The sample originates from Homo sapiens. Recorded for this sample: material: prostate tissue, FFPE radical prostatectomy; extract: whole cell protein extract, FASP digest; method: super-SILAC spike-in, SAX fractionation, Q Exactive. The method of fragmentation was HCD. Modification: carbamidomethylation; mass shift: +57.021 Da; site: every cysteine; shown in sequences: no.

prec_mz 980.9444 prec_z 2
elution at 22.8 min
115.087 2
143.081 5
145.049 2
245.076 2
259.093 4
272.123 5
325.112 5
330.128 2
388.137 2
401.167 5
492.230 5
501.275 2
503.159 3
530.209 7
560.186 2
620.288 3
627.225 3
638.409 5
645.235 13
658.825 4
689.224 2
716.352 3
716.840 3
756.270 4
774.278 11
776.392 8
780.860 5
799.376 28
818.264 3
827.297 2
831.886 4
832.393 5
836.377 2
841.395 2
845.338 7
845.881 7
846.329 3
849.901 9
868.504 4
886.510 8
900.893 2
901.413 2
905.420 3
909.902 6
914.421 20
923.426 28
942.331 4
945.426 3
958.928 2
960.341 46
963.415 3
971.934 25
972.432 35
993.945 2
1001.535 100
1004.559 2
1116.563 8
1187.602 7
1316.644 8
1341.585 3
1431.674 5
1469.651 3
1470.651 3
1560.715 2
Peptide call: AAEEEDEADPKRQKTEN[Deamidated] (prob. 0.99)
Chemical formula: C78H125N23O36
Calculated monoisotopic mass: 1959.8658 Da
Matched intensity: 81%
Bonds covered: 15 of 16
Protein: Parathymosin (PTMS, P20962)
Stretches of unproven order: P10-K11
Fragment assignments:
y4: 492.230
y5: 620.288
y6: 776.392
y8: 1001.535
y8++: 501.275
y9: 1116.563
y10: 1187.602
y11: 1316.644
y11++: 658.825
y12: 1431.674
y13: 1560.715
y13++: 780.860
y15++: 909.902
y16++: 945.426
b2: 143.081
b3: 272.123
b4: 401.167
b5: 530.209
b6: 645.235
b7: 774.278
b9: 960.341
b12: 1341.585
b13: 1469.651
b14++: 799.376
b15++: 849.901
b16++: 914.421
y2-H2O: 245.076
y14-H2O++: 836.377
y15-H2O++: 900.893
b6-H2O: 627.225
b7-H2O: 756.270
b8-H2O: 827.297
b9-H2O: 942.331
b16-H2O++: 905.420
a2: 115.087
parent-H2O++: 971.934
parent-NH3++: 972.432
EE internal: 259.093
AEE internal: 330.128
EEE internal: 388.137
EEED internal: 503.159
PKRQK internal: 638.409
b13 isotope: 1470.651